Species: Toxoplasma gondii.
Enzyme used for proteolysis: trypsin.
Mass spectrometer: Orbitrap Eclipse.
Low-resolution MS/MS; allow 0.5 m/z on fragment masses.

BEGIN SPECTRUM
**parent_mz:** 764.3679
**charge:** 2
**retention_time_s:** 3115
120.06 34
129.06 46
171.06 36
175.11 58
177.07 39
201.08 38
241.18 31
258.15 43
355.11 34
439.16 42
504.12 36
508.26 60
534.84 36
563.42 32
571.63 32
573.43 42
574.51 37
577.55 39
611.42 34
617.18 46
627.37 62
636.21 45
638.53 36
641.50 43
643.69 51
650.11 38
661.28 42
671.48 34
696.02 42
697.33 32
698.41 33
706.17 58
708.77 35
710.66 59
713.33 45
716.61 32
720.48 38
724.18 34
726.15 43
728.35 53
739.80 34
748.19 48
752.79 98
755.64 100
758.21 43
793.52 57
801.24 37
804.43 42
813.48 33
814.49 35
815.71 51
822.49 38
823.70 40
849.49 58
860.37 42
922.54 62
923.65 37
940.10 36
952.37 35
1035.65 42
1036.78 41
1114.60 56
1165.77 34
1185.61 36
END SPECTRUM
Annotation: 175.11 -> y1 +R; 508.26 -> y4 +YIG; 1114.60 -> y9; 1185.61 -> y10 +A; 755.64 -> parent-H2O^2+
Assignment: LASAAGC[Carbamidomethyl]M[Oxidation]LEYIGR
ID confidence: good
Also possible: none
Elemental formula: C64H106N18O21S2; Error: -0.6 ppm; Explained intensity: 11%; Bond coverage: 4 of 13; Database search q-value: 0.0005; Source protein: K Homology domain-containing protein (TGME49_209210, S8FEY2); Residues: 583-596; Precursor neutral mass: 1526.721 Da